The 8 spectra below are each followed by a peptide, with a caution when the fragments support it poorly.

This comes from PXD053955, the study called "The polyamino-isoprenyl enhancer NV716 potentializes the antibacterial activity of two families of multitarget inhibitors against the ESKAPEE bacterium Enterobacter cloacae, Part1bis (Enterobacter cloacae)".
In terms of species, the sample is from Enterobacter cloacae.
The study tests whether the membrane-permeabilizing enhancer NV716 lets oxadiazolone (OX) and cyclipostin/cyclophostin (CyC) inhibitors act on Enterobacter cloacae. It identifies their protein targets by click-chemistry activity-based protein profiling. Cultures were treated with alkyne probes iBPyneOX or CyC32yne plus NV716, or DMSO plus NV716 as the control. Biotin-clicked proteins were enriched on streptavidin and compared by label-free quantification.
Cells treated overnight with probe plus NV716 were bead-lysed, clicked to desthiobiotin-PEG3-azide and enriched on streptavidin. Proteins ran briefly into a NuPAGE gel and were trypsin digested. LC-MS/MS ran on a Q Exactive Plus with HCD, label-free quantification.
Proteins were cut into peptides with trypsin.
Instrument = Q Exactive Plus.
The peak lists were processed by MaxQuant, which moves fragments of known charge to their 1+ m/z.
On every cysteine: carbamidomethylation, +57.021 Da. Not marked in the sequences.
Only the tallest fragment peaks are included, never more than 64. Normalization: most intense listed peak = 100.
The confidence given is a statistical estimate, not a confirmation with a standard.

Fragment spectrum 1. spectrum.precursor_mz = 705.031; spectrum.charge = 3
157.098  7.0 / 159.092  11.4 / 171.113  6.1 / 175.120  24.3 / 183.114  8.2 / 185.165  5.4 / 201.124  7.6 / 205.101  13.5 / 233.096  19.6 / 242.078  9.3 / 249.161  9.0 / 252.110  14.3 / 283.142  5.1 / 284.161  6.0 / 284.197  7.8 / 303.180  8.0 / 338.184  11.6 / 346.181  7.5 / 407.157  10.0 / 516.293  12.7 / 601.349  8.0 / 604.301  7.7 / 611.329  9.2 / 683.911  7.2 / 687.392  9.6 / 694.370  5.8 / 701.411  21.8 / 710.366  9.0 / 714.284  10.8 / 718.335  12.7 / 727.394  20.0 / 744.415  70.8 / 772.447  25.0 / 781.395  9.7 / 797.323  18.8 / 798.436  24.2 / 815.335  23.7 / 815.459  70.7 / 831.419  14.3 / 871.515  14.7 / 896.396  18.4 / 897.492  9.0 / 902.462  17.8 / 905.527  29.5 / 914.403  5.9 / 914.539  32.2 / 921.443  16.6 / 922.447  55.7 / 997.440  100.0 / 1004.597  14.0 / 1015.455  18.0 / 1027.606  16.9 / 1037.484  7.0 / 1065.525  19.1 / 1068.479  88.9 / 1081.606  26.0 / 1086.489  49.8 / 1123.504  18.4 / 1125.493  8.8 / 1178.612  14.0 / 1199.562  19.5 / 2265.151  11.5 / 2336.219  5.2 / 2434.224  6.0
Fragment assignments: 171.113 VA internal | 175.120 y(1) | 183.114 TV-H2O internal | 201.124 TV internal | 252.110 b(2) | 284.197 ALV internal | 303.180 y(2) | 516.293 y(4) | 687.392 y(5) | 714.284 b(6) | 727.394 y(6)-NH3 | 744.415 y(6) | 797.323 b(7)-H2O | 815.335 b(7) | 815.459 y(7) | 896.396 b(8)-H2O | 897.492 y(8)-NH3 | 914.403 b(8) | 997.440 b(9)-H2O | 1015.455 b(9) | 1027.606 y(9) | 1068.479 b(10)-H2O | 1081.606 y(10)-NH3 | 1086.489 b(10)
Peptide call: HNPDSYTVTALVAGK(carb)NVQR 0.90

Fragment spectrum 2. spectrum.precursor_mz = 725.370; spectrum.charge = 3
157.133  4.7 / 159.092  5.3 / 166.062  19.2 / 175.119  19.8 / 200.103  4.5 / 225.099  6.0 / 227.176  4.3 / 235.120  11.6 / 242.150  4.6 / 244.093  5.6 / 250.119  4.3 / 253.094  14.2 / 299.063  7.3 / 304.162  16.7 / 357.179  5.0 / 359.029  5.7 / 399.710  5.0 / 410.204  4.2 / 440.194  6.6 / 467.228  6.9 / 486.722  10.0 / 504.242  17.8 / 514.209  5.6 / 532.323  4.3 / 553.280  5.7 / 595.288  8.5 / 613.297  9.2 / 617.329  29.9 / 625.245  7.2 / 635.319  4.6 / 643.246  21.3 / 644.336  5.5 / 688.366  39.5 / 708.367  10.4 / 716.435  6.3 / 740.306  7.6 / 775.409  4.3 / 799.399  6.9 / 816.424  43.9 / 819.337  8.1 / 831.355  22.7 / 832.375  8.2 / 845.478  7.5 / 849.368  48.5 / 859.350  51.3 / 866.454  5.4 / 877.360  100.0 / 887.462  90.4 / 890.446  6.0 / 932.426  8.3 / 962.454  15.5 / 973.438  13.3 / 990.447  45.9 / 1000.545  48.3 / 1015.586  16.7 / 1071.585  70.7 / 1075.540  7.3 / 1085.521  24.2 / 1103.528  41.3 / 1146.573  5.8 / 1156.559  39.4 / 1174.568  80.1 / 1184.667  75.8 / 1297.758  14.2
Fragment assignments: 166.062 b(1) | 175.119 y(1) | 200.103 AQ internal | 225.099 a(2) | 227.176 IL internal | 235.120 PH internal | 244.093 NE internal | 253.094 b(2) | 304.162 y(2) | 399.710 y(7)-H2O^2 | 486.722 b(8)-H2O^2 | 504.242 y(4) | 514.209 b(4) | 532.323 PHILA internal | 617.329 y(5) | 625.245 b(5)-H2O | 635.319 b(11)-H2O^2 | 643.246 b(5) | 644.336 b(11)^2 | 688.366 y(6) | 740.306 b(6) | 799.399 y(7)-NH3 | 816.424 y(7) | 849.368 a(7) | 859.350 b(7)-H2O | 877.360 b(7) | 887.462 y(8) | 962.454 a(8) | 990.447 b(8) | 1000.545 y(9) | 1071.585 y(10) | 1075.540 a(9) | 1085.521 b(9)-H2O | 1103.528 b(9) | 1146.573 a(10) | 1156.559 b(10)-H2O | 1174.568 b(10) | 1184.667 y(11) | 1297.758 y(12)
Peptide call: (fo)-HSFNEPHILAIAQAIAEER 0.85

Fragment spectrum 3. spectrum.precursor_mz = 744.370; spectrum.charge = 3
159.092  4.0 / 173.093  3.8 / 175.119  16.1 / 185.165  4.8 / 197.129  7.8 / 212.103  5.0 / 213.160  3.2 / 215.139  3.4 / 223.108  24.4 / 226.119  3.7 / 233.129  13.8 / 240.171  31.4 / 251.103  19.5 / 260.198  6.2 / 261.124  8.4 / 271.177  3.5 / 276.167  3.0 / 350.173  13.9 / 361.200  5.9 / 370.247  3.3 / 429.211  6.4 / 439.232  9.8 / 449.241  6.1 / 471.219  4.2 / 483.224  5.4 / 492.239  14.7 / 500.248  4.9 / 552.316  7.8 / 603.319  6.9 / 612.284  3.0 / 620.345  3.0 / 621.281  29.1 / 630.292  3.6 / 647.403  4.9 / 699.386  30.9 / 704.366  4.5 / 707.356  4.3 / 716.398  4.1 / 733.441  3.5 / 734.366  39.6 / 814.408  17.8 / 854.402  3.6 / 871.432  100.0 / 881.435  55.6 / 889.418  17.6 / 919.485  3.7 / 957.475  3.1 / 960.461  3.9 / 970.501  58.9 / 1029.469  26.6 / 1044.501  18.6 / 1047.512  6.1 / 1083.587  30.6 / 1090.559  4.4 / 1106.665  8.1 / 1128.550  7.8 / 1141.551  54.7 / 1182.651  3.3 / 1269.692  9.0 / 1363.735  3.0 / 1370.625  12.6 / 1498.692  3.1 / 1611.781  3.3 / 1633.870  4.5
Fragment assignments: no ion series assigned
Peptide call: unknown

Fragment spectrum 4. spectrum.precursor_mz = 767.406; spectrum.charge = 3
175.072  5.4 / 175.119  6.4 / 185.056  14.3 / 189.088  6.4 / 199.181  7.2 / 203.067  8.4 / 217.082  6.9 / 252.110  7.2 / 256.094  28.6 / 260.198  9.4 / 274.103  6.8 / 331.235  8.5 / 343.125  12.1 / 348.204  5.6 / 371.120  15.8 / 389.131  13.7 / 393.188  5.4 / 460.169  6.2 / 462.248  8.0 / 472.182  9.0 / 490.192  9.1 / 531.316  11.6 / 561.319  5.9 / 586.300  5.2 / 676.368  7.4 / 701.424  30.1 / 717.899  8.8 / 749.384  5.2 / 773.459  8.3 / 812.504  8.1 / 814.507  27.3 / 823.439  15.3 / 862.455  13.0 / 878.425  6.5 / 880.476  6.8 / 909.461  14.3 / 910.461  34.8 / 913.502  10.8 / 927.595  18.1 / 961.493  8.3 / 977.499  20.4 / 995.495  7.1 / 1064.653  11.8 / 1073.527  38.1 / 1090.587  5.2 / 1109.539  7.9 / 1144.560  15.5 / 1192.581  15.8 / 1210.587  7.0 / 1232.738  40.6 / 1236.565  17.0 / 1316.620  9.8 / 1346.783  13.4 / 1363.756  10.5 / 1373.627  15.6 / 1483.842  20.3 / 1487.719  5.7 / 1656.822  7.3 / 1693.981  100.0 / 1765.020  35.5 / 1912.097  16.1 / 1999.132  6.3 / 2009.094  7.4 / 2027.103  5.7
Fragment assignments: 175.072 a(2) | 185.056 b(2)-H2O | 203.067 b(2) | 252.110 HN internal | 256.094 b(3)-H2O | 260.198 y(2) | 274.103 b(3) | 331.235 y(3) | 348.204 PLH internal | 371.120 b(4)-H2O | 389.131 b(4) | 462.248 PLHN internal | 531.316 y(5) | 701.424 y(7) | 814.507 y(8) | 927.595 y(9) | 1064.653 y(10) | 1232.738 y(12) | 1236.565 b(12) | 1346.783 y(13) | 1373.627 b(13) | 1483.842 y(14) | 1656.822 b(16) | 1693.981 y(16) | 1765.020 y(17) | 1912.097 y(18) | 2009.094 y(19)-H2O | 2027.103 y(19)
Peptide call: DSAS(fo)FAPLHNPAHLIGIAEALK 0.90

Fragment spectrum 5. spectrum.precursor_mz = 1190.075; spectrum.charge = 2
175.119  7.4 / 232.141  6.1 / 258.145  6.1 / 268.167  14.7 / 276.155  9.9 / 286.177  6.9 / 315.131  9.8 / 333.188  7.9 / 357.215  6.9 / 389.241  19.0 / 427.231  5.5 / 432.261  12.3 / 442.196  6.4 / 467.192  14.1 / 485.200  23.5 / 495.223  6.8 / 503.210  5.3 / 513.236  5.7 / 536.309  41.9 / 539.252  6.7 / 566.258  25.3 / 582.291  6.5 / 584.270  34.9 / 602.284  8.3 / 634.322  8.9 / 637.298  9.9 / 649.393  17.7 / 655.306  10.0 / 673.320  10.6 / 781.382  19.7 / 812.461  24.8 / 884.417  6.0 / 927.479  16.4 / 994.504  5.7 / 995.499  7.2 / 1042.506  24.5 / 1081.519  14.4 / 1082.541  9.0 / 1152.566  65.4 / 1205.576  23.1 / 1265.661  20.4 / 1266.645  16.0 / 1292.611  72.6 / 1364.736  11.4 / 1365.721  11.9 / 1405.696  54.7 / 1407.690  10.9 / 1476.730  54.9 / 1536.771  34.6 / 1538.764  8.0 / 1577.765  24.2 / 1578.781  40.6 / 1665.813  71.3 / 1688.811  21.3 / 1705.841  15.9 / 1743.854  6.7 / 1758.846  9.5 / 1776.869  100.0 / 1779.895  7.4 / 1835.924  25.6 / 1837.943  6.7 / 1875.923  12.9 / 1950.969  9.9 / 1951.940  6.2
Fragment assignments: 258.145 y(2)-H2O | 268.167 TAL-H2O internal | 276.155 y(2) | 286.177 TAL internal | 315.131 b(4) | 389.241 y(3) | 485.200 b(6)-H2O | 503.210 b(6) | 536.309 y(4) | 539.252 DYLF internal | 584.270 b(7)-H2O | 602.284 b(7) | 649.393 y(5) | 655.306 b(8)-H2O | 673.320 b(8) | 812.461 y(6) | 884.417 b(10)-H2O | 927.479 y(7) | 1042.506 y(8) | 1205.576 y(9) | 1292.611 y(10) | 1405.696 y(11) | 1476.730 y(12) | 1577.765 y(13) | 1578.781 y(13) 13C | 1688.811 y(14)-NH3 | 1705.841 y(14) | 1758.846 y(15)-H2O | 1776.869 y(15) | 1875.923 y(16)
Peptide call: AADGSTVAQTALSYDDYLFLEK at M+1 0.99

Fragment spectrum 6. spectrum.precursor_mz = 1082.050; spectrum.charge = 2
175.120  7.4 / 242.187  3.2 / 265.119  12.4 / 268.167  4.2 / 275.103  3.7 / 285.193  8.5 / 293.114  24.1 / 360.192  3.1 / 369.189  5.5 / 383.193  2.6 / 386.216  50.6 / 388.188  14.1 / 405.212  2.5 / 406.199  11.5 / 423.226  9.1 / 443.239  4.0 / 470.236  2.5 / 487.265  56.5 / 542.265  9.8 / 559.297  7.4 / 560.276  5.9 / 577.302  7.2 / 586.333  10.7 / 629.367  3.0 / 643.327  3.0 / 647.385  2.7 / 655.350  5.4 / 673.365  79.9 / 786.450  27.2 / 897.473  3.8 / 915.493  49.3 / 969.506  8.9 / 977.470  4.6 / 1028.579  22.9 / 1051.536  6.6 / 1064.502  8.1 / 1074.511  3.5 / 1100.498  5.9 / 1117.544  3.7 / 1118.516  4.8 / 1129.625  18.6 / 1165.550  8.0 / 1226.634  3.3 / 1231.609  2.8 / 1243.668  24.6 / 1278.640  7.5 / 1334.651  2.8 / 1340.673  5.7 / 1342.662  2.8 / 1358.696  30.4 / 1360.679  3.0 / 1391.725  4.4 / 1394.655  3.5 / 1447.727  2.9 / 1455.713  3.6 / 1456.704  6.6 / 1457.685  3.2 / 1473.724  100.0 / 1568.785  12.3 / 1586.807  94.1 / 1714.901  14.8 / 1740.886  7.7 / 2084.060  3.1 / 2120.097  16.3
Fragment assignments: 175.120 y(1) | 265.119 a(2) | 275.103 b(2)-H2O | 285.193 LK(carb) internal | 293.114 b(2) | 369.189 y(3)-NH3 | 386.216 y(3) | 388.188 b(3)-H2O | 406.199 b(3) | 470.236 y(4)-NH3 | 487.265 y(4) | 560.276 b(4)-NH3 | 577.302 b(4) | 586.333 y(5) | 655.350 y(6)-H2O | 673.365 y(6) | 786.450 y(7) | 915.493 y(8) | 1028.579 y(9) | 1129.625 y(10) | 1226.634 y(11)-NH3 | 1243.668 y(11) | 1340.673 y(12)-H2O | 1358.696 y(12) | 1455.713 y(13)-H2O | 1456.704 y(13)-NH3 | 1473.724 y(13) | 1568.785 y(14)-H2O | 1586.807 y(14) | 1740.886 y(15)-NH3
Peptide call: EYLK(carb)LDDNTIEISVTPNR 0.90

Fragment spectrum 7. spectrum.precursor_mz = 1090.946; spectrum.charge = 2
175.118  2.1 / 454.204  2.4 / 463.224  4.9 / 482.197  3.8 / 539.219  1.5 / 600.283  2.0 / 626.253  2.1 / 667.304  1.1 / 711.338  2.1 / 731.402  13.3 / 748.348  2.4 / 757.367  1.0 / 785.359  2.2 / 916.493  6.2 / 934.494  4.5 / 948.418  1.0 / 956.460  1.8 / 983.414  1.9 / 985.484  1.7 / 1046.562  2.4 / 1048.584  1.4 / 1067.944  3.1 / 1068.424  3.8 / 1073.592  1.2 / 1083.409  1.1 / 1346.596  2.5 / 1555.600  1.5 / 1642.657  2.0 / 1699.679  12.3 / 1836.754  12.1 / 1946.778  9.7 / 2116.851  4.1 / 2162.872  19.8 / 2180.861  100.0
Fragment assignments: 175.118 y(1) | 454.204 a(4) | 463.224 y(5) | 482.197 b(4) | 539.219 b(5) | 600.283 y(6) | 626.253 b(6) | 785.359 y(8) | 948.418 y(9) | 1642.657 y(17) | 1699.679 y(18) | 1836.754 y(19) | 1946.778 y(20)-H2O | 2180.861 parent
Peptide call: SEQHGSSSGSS(fo)SSYGQHGSGSR 0.05; else SEQHGSSSGSSS(fo)SYGQHGSGSR 0.05; else SEQHGSSSGSSSS(fo)YGQHGSGSR 0.05; else SEQHGSSSGS(fo)SSSYGQHGSGSR 0.05
The fragments leave the site open.

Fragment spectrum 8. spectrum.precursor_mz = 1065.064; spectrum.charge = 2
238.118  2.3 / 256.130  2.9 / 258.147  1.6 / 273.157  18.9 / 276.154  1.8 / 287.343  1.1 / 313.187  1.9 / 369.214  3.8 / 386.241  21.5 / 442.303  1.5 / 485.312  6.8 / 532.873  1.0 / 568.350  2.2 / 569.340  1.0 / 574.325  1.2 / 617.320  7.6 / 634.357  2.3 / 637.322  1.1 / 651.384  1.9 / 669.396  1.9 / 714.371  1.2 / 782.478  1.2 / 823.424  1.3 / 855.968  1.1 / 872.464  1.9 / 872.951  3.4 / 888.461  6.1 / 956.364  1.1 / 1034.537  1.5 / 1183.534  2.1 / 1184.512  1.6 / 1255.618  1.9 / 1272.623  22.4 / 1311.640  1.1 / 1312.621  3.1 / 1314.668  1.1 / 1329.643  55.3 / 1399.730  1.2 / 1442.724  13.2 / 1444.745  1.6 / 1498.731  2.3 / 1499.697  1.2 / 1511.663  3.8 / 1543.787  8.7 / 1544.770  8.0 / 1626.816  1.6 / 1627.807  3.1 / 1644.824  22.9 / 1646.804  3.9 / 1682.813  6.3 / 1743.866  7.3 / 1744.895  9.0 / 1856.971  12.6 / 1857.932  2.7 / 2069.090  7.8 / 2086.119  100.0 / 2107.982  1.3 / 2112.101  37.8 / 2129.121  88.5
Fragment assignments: 256.130 b(2)-NH3 | 258.147 y(2)-H2O | 273.157 b(2) | 276.154 y(2) | 369.214 b(3)-NH3 | 386.241 b(3) | 485.312 b(4) | 568.350 b(5)-H2O | 569.340 b(5)-NH3 | 617.320 y(5) | 669.396 b(6)-H2O | 782.478 b(7)-H2O | 872.464 y(16)^2 | 888.461 y(7) | 1272.623 y(11) | 1311.640 y(12)-H2O | 1312.621 y(12)-NH3 | 1329.643 y(12) | 1442.724 y(13) | 1543.787 y(14) | 1626.816 b(15) | 1627.807 y(15)-NH3 | 1644.824 y(15) | 1743.866 y(16) | 1856.971 y(17) | 2129.121 parent
Peptide call: TK(carb)IVTTLGPATDRDNNLEK 0.85